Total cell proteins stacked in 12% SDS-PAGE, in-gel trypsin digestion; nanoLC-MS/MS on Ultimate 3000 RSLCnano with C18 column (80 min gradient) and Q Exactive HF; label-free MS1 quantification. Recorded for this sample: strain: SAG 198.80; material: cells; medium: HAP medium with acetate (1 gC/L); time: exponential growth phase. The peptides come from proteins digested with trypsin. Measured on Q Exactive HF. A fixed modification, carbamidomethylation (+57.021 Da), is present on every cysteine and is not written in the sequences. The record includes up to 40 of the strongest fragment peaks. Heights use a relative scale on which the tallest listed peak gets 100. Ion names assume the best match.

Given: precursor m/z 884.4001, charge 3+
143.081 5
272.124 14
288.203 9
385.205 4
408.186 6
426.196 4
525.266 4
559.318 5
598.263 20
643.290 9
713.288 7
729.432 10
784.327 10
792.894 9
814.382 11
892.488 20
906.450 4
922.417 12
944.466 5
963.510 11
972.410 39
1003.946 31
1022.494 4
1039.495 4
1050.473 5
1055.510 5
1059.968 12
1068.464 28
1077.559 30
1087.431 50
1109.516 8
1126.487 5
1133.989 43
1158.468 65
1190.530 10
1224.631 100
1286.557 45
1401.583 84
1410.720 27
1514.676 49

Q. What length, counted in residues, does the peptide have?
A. 23 residues long.

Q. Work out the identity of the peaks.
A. 598.263 is y4+; 713.288 is y5+ +D; 784.327 is y6+ +A; 972.410 is y8+ +ST; 1087.431 is y9+ +D; 1158.468 is y10+ +A; 1286.557 is y11+ +K; 1401.583 is y12+ +D; 1514.676 is y13+ +L; 814.382 is y14++ +L; 922.417 is y16++ +TD; 1003.946 is y17++ +Y; 1068.464 is y18++ +E; 1133.989 is y19++ +M; 1190.530 is y20++ +I; 143.081 is b2+ +AA; 272.124 is b3+ +E; 385.205 is b4+ +I; 1059.968 is y18-NH3++

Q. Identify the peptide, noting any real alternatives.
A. AAEIMEYTDLLDKADSTADMYER
Chance of being right: 0.99